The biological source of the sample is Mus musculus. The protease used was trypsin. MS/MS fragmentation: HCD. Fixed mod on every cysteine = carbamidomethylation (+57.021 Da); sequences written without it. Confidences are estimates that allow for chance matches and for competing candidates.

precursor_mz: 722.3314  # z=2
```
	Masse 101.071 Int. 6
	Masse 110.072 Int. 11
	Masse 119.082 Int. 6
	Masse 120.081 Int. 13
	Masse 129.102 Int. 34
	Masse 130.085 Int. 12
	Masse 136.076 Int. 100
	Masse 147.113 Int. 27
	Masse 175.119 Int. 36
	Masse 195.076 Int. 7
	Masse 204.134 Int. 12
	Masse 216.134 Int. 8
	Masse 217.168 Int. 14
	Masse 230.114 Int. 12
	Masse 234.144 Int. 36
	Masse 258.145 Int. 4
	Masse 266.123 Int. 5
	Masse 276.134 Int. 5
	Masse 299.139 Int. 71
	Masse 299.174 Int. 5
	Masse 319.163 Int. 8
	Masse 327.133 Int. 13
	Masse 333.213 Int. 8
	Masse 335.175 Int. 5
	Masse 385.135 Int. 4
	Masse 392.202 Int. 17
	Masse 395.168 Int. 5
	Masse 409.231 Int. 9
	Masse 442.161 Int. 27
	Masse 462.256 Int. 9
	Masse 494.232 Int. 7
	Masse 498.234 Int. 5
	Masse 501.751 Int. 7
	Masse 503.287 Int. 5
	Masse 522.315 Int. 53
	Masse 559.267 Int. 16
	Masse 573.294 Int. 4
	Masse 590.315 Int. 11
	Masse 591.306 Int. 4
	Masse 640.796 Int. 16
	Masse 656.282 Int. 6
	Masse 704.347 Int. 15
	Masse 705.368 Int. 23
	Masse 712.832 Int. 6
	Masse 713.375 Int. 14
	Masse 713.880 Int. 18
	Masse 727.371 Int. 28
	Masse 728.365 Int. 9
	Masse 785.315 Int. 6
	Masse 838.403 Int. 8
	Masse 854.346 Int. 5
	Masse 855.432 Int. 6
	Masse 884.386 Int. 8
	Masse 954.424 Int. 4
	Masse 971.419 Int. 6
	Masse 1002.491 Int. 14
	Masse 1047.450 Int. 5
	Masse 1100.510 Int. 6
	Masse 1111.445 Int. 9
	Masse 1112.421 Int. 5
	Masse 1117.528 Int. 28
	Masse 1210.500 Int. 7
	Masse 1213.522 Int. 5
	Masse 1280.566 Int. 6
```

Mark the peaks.
147.113	y1 +K
234.144	y2 +S
333.213	y3 +V
462.256	y4 +E
590.315	y5 +Q
727.371	y6 +H
855.432	y7 +Q
1002.491	y8 +F
501.751	y8^2+
1117.528	y9 +D
559.267	y9^2+
640.796	y10^2+ +Y
327.133	b2 +YY
442.161	b3 +D
854.346	b6 +FQH
1111.445	b8 +QE
129.102	y1-18
130.085	y1-17
216.134	y2-18
573.294	y5-17
838.403	y7-17
1100.510	y9-17
299.139	a2
266.123	internal QH
276.134	internal FQ
395.168	internal HQE
494.232	internal HQEV
101.071	imm Q
110.072	imm H
120.081	imm F
136.076	imm Y

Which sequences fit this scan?
YYDFQHQEVSK (confidence 99%)

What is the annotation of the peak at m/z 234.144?
m/z 234.144 corresponds to y2, i.e. the last 2 residues (SK), charge 1+.

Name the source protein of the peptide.
2'-5'-oligoadenylate synthase 1A (Oas1a, P11928), residues 277 to 287.

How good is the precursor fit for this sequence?
The error is +1.1 ppm, given a calculated m/z of 722.3306.

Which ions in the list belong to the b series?
b2, b3, b6 and b8.